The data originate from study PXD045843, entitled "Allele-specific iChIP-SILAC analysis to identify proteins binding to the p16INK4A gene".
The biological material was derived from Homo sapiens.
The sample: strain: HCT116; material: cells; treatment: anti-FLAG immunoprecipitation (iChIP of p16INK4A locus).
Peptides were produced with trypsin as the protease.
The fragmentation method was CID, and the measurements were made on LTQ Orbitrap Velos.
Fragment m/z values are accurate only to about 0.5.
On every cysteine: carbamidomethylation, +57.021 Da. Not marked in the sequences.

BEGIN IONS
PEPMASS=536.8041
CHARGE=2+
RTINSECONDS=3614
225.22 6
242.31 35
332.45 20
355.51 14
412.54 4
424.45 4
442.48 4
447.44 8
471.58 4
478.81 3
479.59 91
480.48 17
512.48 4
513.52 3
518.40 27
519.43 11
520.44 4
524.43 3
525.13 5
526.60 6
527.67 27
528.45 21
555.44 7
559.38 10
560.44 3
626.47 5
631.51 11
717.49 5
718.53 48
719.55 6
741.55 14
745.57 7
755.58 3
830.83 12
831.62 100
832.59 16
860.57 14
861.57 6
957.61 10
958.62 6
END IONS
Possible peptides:
* LQLSLADFR(+10.01) | 0.99
PTMs: a heavy SILAC label on R9 | Chemical formula: C42[13C]6H79N9[15N]4O14 | Calculated mass: 1071.5952 Da | Mass error: -1.5 ppm | Share of listed intensity explained: 56% | Bonds covered: 6 of 8 | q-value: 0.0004 | From protein: Pescadillo homolog (PES1, O00541) | Position in protein: 27-35 | Species: Homo sapiens | Precursor neutral mass: 1071.594 Da | Order not shown by the fragments: L1-Q2, F8-R9
Peak annotations: 332.45 y2, 447.44 y3, 518.40 y4, 631.51 y5, 718.53 y6, 831.62 y7, 242.31 b2, 355.51 b3, 442.48 b4, 555.44 b5, 626.47 b6, 741.55 b7, 225.22 b2-NH3, 424.45 b4-H2O, 519.43 y4 M+1, 719.55 y6 M+1, 832.59 y7 M+1